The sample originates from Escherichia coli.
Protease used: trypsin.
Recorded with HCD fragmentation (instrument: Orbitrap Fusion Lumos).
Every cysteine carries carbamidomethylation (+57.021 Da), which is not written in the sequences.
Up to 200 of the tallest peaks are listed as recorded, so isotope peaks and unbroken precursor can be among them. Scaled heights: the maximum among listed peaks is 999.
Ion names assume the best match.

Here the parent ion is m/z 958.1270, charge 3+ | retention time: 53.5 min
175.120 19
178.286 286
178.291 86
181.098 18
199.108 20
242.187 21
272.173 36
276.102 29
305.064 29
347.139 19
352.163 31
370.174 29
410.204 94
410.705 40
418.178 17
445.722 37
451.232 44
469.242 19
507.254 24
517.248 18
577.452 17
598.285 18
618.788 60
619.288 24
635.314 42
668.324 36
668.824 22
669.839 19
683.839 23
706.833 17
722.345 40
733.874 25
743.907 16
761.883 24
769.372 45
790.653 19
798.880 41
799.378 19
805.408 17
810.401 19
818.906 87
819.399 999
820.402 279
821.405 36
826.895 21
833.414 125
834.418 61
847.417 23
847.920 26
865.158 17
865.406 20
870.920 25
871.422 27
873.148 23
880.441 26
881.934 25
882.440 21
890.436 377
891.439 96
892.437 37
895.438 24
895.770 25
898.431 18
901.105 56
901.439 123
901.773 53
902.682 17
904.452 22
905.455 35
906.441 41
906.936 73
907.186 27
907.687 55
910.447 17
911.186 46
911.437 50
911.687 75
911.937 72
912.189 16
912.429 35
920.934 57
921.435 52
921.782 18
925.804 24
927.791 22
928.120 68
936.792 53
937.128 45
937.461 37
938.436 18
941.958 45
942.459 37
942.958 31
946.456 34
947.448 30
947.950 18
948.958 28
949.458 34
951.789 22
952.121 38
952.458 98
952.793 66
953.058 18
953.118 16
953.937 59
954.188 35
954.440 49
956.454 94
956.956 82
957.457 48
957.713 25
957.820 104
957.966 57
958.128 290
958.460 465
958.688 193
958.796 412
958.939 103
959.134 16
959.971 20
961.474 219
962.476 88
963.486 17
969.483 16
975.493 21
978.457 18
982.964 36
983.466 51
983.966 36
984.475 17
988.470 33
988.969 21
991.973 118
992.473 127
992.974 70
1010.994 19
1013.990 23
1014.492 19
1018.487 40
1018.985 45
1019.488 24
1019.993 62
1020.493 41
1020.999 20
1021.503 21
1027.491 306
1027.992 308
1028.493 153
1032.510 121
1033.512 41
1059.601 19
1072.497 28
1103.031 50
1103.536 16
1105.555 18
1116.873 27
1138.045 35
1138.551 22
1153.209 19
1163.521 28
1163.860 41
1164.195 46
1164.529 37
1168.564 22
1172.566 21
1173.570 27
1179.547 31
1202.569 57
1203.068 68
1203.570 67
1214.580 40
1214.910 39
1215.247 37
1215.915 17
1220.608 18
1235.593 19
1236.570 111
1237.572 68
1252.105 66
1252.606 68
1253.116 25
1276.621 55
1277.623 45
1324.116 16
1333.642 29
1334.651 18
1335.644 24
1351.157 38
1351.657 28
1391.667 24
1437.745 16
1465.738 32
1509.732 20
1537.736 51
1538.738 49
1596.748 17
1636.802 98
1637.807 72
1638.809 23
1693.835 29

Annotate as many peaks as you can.
175.120 (y1), 507.254 (y5), 635.314 (y7), 722.345 (y8), 819.399 (y9), 410.204 (y9²⁺), 890.436 (y10), 445.722 (y10²⁺), 961.474 (y11), 1032.510 (y12), 1179.547 (y13), 1236.570 (y14), 618.788 (y14²⁺), 1335.644 (y15), 668.324 (y15²⁺), 1596.748 (y18), 798.880 (y18²⁺), 988.470 (y21²⁺), 1138.045 (y24²⁺), 1202.569 (y25²⁺), 1252.105 (y26²⁺), 1351.157 (y28²⁺), 901.105 (y28³⁺), 370.174 (b4), 469.242 (b5), 598.285 (b6), 1276.621 (b12), 1333.642 (b13), 1537.736 (b15), 769.372 (b15²⁺), 1636.802 (b16), 818.906 (b16²⁺), 1693.835 (b17), 847.417 (b17²⁺), 920.934 (b18²⁺), 956.454 (b19²⁺), 991.973 (b20²⁺), 1027.491 (b21²⁺), 1172.566 (y14-CH4SO), 911.437 (y20-NH3²⁺), 352.163 (b4-H2O), 451.232 (b5-H2O), 911.937 (b18-H2O²⁺), 982.964 (b20-H2O²⁺), 983.466 (b20-NH3²⁺), 1018.487 (b21-H2O²⁺), 1509.732 (a15), 936.792 (parent-CH4SO³⁺), 952.458 (parent-NH3³⁺), 958.128 (parent³⁺), 181.098 (internal-PT-H2O), 199.108 (internal-PT), 276.102 (internal-GM(ox)A), 347.139 (internal-GM(ox)AA), 410.705 (y9²⁺+i), 619.288 (y14²⁺+i), 668.824 (y15²⁺+i), 799.378 (y18²⁺+i), 820.402 (y9+i), 821.405 (y9+2i), 847.920 (b17²⁺+i), 891.439 (y10+i), 892.437 (y10+2i), 901.439 (y28³⁺+i), 901.773 (y28³⁺+2i), 921.435 (b18²⁺+i), 937.128 (parent-CH4SO³⁺+i), 937.461 (parent-CH4SO³⁺+2i), 952.793 (parent-NH3³⁺+i), 956.956 (b19²⁺+i), 957.457 (b19²⁺+2i), 957.966 (b19²⁺+3i), 958.460 (parent³⁺+i), 958.796 (parent³⁺+2i), 959.134 (parent³⁺+3i), 962.476 (y11+i), 963.486 (y11+2i), 983.966 (b20-NH3²⁺+i), 984.475 (b20-NH3²⁺+2i), 988.969 (y21²⁺+i), 992.473 (b20²⁺+i), 992.974 (b20²⁺+2i), 1018.985 (b21-H2O²⁺+i), 1019.488 (b21-H2O²⁺+2i), 1027.992 (b21²⁺+i), 1028.493 (b21²⁺+2i), 1033.512 (y12+i), 1138.551 (y24²⁺+i), 1173.570 (y14-CH4SO+i), 1203.068 (y25²⁺+i), 1203.570 (y25²⁺+2i), 1237.572 (y14+i), 1252.606 (y26²⁺+i), 1253.116 (y26²⁺+2i), 1277.623 (b12+i), 1334.651 (b13+i), 1351.657 (y28²⁺+i), 1538.738 (b15+i), 1637.807 (b16+i), 1638.809 (b16+2i)

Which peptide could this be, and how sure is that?
GNPTVEAEVHLEGGFVGM(ox)AAAPSGASTGSR
Certainty: 0.99